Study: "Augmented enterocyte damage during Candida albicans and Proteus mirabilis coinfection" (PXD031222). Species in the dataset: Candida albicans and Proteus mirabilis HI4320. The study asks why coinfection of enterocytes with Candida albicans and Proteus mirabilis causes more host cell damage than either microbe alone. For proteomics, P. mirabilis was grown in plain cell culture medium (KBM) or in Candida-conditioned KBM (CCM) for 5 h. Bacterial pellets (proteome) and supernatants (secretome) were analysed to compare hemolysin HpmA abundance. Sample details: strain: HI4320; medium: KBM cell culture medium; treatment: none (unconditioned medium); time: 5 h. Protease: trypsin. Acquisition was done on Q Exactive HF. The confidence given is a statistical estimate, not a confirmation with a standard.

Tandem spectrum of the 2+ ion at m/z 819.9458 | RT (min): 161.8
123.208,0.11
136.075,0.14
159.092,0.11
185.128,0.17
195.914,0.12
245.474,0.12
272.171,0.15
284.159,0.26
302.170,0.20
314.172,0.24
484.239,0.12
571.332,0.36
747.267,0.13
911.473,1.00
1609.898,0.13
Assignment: STLAELIPGADLWPR [0.90]
Modifications: none
Calculated mass: 1637.8777 Da
Precursor mass error: -0.4 ppm
Explained intensity: 78%
Backbone bonds with an ion: 4 of 14
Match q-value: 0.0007
Protein match: Phosphoribosylformylglycinamidine synthase (purL, B4EZW3)
Position in protein: 1143-1157
Measured neutral mass: 1637.877 Da
Peptide ends: one end was not made by the enzyme
Stretches of unproven order: S1-L3, A4-I7, P8-D11, L12-W13, P14-R15
Assigned peaks:
* 159.09 = imm(W)
* 185.13 = internal LA
* 272.17 = y2
* 284.16 = b3-H2O
* 302.17 = b3
* 314.17 = internal LAE
* 484.24 = b5-H2O
* 571.33 = y4
* 911.47 = y8